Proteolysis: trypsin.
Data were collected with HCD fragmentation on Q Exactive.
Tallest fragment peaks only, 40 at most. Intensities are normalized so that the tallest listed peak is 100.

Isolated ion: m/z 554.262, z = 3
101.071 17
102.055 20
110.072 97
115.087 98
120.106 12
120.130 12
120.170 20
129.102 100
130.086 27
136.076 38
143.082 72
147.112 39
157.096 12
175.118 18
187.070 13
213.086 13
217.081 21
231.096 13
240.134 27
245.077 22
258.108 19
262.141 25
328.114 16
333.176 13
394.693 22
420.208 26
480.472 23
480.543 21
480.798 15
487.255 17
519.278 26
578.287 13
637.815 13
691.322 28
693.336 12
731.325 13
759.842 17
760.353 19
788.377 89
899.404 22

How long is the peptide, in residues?
Peptide length = 16 residues.

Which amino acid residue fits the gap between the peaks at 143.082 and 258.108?
Between the peaks lies a gap of 115.026, matching aspartate (D), for which the residue mass is 115.027.

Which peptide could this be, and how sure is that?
{"AADETEKQPGDVSADK": "99%"}

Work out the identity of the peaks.
129.10 → y1-H2O
115.09 → a2
788.38 → y8
143.08 → b2
147.11 → y1
691.32 → y7
130.09 → y1-NH3
420.21 → y4
519.28 → y5
262.14 → y2
394.69 → y8++
899.40 → y9-NH3
245.08 → DE internal
217.08 → DE-CO internal
102.06 → E immonium
258.11 → b3
759.84 → y14++
101.07 → Q immonium
333.18 → y3
231.10 → ET internal
213.09 → ET-H2O internal
187.07 → AD internal
637.82 → y12++
578.29 → y11-H2O++
693.34 → y13-H2O++

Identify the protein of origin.
YLP motif-containing protein 1 (ZAP3, M9NGY4), residues 919 to 934 (other genes whose proteins hold it: 1).